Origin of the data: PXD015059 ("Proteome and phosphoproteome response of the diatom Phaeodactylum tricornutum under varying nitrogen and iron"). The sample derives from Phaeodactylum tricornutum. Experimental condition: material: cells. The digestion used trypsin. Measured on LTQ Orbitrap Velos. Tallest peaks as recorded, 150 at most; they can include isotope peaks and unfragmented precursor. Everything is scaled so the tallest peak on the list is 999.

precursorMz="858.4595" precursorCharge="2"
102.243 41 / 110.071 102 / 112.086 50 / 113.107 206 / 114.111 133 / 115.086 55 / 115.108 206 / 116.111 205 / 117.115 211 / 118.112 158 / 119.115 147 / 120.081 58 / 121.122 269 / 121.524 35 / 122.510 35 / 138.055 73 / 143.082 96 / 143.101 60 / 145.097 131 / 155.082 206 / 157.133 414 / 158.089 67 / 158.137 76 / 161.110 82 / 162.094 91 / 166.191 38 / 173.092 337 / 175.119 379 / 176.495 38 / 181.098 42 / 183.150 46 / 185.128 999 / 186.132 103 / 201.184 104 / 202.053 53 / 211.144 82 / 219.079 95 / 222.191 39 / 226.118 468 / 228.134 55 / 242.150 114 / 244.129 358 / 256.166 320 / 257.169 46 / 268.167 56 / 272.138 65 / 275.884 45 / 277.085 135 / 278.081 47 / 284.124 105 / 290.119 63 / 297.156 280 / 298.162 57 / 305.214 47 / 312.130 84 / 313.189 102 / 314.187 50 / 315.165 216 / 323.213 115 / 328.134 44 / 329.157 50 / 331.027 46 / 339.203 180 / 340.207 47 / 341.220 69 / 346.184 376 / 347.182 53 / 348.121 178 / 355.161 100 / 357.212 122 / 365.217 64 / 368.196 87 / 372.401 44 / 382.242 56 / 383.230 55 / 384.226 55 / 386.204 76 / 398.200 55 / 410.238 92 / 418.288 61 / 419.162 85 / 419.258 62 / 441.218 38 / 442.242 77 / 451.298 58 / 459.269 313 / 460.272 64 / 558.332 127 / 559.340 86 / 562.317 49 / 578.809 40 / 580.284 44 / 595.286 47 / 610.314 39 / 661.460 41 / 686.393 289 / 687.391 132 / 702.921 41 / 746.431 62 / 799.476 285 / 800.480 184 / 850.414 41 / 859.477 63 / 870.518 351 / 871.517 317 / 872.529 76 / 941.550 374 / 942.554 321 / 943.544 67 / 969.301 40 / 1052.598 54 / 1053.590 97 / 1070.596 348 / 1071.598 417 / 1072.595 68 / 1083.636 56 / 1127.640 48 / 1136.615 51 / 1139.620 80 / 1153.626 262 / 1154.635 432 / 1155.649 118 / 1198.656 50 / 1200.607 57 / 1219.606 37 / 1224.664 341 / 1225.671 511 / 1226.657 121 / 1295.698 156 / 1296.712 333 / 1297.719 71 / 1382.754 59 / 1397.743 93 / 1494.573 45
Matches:
- IAATAAM(ox)EAALQVIGNR | 99%
Mods: oxidation on M7
Calculated mass: 1714.9036 Da
Matched intensity: 64%
Cleavages seen: 12 of 16
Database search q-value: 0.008
From protein: ABC transporter domain-containing protein (PHATRDRAFT_27838, B7G0T6)
Position in protein: 172-188
Fragment ions:
imm. R-NH3 112.086
reporter ion 113.107
reporter ion 114.111
reporter ion 115.108
reporter ion 116.111
reporter ion 117.115
reporter ion 118.112
reporter ion 119.115
reporter ion 121.122
a2 157.133
a2 M+1 158.137
y1 175.119
b2 185.128
b2 M+1 186.132
int. AAT-H2O 226.118
int. AAT 244.129
b3 256.166
b3 M+1 257.169
y2-NH3 272.138
int. AAM(ox) 290.119
int. ALQ 313.189
int. AATA 315.165
y3-NH3 329.157
b4-H2O 339.203
b4-H2O M+1 340.207
int. LQV 341.220
y3 346.184
int. AM(ox)E 348.121
b4 357.212
int. AALQ 384.226
b5-H2O 410.238
int. AAM(ox)E 419.162
y4-NH3 442.242
y4 459.269
y4 M+1 460.272
y5 558.332
y5 M+1 559.340
y6 686.393
y6 M+1 687.391
y7 799.476
y7 M+1 800.480
y8 870.518
y8 M+1 871.517
y9 941.550
y9 M+1 942.554
y10-H2O 1052.598
y10 1070.596
y10 M+1 1071.598
y10 M+2 1072.595
y11-CH4SO 1153.626
y11-NH3 1200.607
y12-CH4SO 1224.664
y12-CH4SO M+1 1225.671
y13-CH4SO 1295.698